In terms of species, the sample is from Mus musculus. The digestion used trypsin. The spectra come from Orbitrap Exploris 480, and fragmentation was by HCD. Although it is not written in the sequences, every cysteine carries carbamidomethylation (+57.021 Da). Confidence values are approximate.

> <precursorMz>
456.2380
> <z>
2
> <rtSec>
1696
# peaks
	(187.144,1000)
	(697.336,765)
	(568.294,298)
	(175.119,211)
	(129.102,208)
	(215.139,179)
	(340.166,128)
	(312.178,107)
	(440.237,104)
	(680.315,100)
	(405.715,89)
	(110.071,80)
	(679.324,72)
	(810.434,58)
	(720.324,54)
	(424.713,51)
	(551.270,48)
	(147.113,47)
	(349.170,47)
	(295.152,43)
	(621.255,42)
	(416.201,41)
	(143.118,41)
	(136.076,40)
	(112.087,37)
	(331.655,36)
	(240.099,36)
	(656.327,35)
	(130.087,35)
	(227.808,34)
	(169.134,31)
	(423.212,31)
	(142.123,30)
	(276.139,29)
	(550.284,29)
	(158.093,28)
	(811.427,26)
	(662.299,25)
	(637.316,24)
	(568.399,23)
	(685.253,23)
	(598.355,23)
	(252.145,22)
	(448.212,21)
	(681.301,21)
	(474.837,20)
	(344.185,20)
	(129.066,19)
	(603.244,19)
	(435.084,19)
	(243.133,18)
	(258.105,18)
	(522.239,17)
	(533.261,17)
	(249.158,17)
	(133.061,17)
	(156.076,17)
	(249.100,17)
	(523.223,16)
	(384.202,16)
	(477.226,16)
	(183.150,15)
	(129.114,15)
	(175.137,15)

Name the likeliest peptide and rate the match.
TLEQQHR - 99%

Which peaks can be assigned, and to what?
y1 (175.119); y2 (312.178); y3 (440.237); y4 (568.294); y5 (697.336); y5 2+ (349.170); y6 2+ (405.715); b2 (215.139); b3 (344.185); y1-NH3 (158.093); y2-NH3 (295.152); y3-NH3 (423.212); y4-H2O (550.284); y4-NH3 (551.270); y4-NH3 2+ (276.139); y5-H2O (679.324); y5-NH3 (680.315); y5-H2O 2+ (340.166); b6-NH3 (720.324); a2 (187.144); int LE (243.133); int EQQH (523.223); H immonium (110.071); R-NH3 immonium (112.087); R immonium (129.114)

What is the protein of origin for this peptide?
Thioredoxin domain-containing protein 11 (Txndc11, Q8K2W3), residues 841 to 847.

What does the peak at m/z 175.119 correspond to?
Peak m/z 175.119 -> y1: the last residue (R), charge 1+.

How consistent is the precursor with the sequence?
Computed m/z 456.2383, giving -0.7 ppm error.